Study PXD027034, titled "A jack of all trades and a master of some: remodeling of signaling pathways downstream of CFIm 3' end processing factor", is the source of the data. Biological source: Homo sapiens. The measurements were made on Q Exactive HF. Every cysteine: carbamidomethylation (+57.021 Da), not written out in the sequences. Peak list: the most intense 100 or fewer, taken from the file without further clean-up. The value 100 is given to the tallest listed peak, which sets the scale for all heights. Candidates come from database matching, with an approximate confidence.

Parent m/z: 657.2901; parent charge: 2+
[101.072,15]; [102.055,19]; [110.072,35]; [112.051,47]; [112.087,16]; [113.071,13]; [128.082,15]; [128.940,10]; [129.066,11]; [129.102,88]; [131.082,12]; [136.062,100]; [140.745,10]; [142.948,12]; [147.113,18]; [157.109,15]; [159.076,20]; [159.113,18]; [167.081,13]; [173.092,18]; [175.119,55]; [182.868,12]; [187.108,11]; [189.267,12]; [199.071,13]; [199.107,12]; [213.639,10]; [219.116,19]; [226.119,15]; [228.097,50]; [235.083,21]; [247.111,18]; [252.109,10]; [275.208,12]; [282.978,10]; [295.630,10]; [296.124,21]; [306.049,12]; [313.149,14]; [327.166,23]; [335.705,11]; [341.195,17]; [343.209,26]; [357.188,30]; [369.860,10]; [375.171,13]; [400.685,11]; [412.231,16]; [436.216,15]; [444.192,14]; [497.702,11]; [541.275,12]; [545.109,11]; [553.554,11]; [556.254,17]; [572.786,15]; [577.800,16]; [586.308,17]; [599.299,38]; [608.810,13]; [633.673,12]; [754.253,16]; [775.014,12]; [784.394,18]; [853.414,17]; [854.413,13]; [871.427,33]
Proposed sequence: not identified
Neutral mass: 1312.566 Da